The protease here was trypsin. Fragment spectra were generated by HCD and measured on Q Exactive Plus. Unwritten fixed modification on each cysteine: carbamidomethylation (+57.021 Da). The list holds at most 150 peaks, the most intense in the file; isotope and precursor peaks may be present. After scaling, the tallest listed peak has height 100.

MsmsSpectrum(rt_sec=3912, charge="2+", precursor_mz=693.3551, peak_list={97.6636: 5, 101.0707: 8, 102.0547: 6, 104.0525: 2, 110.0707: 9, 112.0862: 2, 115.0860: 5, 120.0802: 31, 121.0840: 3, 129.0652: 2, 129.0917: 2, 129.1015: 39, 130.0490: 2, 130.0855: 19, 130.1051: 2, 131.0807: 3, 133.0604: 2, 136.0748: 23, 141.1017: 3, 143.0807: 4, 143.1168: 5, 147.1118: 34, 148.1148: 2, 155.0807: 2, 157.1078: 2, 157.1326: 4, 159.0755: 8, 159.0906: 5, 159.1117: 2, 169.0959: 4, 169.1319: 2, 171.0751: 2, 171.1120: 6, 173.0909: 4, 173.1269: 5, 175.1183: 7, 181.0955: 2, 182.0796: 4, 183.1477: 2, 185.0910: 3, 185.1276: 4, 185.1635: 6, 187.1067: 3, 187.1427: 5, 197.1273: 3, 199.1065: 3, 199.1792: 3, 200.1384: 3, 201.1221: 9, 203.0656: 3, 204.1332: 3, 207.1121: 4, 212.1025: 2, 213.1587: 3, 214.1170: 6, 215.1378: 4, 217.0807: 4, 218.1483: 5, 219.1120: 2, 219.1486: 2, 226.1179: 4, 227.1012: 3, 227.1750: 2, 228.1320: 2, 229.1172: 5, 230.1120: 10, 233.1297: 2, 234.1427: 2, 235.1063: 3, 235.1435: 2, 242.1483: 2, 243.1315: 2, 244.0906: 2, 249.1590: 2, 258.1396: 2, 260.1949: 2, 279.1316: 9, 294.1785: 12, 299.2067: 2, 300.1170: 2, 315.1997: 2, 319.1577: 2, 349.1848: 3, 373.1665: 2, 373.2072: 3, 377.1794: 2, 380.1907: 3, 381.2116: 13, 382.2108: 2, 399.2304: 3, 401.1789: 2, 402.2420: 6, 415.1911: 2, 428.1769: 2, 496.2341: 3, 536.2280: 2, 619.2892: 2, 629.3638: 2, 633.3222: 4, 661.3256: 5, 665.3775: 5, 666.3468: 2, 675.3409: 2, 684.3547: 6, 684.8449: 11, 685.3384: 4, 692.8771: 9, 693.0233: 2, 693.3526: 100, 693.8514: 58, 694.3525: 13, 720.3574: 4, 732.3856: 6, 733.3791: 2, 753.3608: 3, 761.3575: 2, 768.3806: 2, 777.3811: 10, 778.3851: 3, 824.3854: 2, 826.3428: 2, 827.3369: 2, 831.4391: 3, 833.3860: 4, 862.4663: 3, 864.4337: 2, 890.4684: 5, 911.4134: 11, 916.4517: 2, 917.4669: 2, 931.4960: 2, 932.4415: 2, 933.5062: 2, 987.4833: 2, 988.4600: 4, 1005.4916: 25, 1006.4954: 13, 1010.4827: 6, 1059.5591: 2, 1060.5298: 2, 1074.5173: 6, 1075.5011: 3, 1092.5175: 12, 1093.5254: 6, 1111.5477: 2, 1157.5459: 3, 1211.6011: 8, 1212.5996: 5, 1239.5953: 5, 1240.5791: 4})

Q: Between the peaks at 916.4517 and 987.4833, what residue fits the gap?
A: Peak-to-peak difference 71.0316; matches alanine (A), residue mass 71.0371.

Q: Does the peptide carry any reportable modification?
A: No, none to report.

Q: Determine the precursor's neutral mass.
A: First m/z − 1.00728, then × 2: 1384.696 Da.

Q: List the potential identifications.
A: RIEAYSGLDSFK (secure)

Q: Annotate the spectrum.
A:
precursor++	693.3526
precursor++ M+1	693.8514
y1-H2O	129.1015
y1	147.1118
Imm-F	120.0802
b9	1005.4916
Imm-Y	136.0748
y1-NH3	130.0855
precursor++ M+2	694.3525
y3	381.2116
b9 M+1	1006.4954
y2	294.1785
b10	1092.5175
precursor-NH3++	684.8449
b7	777.3811
int(LD-CO)	201.1221
y11-H2O	1211.6011
b10-H2O	1074.5173
int(GL)	171.1120
b10 M+1	1093.5254
precursor-H2O++	684.3547
Imm-E	102.0547
b11	1239.5953
b8	890.4684
int(LD)	229.1172
y11-H2O M+1	1212.5996
int(GL-CO)	143.1168
b9-NH3	988.4600
int(AY-CO)	207.1121
b6	720.3574
int(IE-CO)	215.1378
b5	633.3222
y4	496.2341
a8	862.4663
y7	753.3608
int(AY)	235.1063
b7 M+1	778.3851
b7-H2O++	380.1907
b3	399.2304
Imm-F M+1	121.0840
b10-NH3	1075.5011
int(DS)	203.0656
y9	987.4833
y1-H2O M+1	130.1051
y8	916.4517
int(SGLD)	373.1665
int(IE)	243.1315
Imm-R-NH3	112.0862
y1 M+1	148.1148
y6	666.3468

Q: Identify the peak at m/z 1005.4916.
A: The peak at m/z 1005.4916 is b9: the first 9 residues (RIEAYSGLD), charge 1+.

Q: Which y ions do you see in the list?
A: y1, y2, y3, y4, y6, y7, y8 and y9.

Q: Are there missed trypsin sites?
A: 1 in total, after R1.